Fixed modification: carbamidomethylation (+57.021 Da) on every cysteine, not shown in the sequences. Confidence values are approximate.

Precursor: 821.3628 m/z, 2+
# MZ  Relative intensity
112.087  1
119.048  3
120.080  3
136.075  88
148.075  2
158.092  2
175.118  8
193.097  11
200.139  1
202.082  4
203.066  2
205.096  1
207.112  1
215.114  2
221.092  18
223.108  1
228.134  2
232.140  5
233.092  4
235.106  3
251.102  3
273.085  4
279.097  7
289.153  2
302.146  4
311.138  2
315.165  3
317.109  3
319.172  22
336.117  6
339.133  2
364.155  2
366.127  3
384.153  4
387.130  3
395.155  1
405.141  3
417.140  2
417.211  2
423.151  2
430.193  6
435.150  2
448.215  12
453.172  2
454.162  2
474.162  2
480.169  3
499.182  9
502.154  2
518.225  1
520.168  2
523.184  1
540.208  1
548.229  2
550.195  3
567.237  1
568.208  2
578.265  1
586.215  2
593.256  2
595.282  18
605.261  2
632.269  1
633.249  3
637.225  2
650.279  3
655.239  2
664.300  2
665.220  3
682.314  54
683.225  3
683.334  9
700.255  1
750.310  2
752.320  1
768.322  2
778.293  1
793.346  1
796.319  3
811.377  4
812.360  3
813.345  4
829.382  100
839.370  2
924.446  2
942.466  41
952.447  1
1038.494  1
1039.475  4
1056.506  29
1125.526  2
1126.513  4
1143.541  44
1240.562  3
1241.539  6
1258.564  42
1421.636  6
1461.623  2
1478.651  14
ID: YGYDSNLFSFESGR
Confidence in the match: 99%
Mods: none
Elemental formula: C74H100N18O25
Calculated monoisotopic mass: 1640.7107 Da
Share of listed intensity explained: 87%
Order taken from the database: none
Fragment assignments:
m/z 175.118: y1+
m/z 232.140: y2+
m/z 319.172: y3+
m/z 448.215: y4+
m/z 595.282: y5+
m/z 682.314: y6+
m/z 829.382: y7+
m/z 942.466: y8+
m/z 1056.506: y9+
m/z 1143.541: y10+
m/z 1258.564: y11+
m/z 1421.636: y12+
m/z 1478.651: y13+
m/z 221.092: b2+
m/z 384.153: b3+
m/z 499.182: b4+
m/z 586.215: b5+
m/z 700.255: b6+
m/z 813.345: b7+
m/z 158.092: y1-NH3+
m/z 215.114: y2-NH3+
m/z 302.146: y3-NH3+
m/z 664.300: y6-H2O+
m/z 811.377: y7-H2O+
m/z 1038.494: y9-H2O+
m/z 1039.475: y9-NH3+
m/z 1125.526: y10-H2O+
m/z 1126.513: y10-NH3+
m/z 1240.562: y11-H2O+
m/z 1241.539: y11-NH3+
m/z 1461.623: y13-NH3+
m/z 568.208: b5-H2O+
m/z 683.225: b6-NH3+
m/z 796.319: b7-NH3+
m/z 193.097: a2+
m/z 812.360: prec-H2O++
m/z 200.139: internal NL-CO
m/z 202.082: internal SN
m/z 203.066: internal DS
m/z 207.112: internal FS-CO
m/z 228.134: internal NL
m/z 235.106: internal FS
m/z 251.102: internal YD-CO
m/z 279.097: internal YD
m/z 315.165: internal SNL
m/z 317.109: internal DSN
m/z 336.117: internal GYD
m/z 366.127: internal YDS
m/z 423.151: internal GYDS
m/z 430.193: internal DSNL
m/z 480.169: internal YDSN
m/z 112.087: imm(R-NH3)
m/z 120.080: imm(F)
m/z 136.075: imm(Y)

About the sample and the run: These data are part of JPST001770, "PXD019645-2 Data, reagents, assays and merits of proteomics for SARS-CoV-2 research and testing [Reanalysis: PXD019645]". Enzyme: trypsin. The spectra were recorded on Orbitrap Fusion Lumos.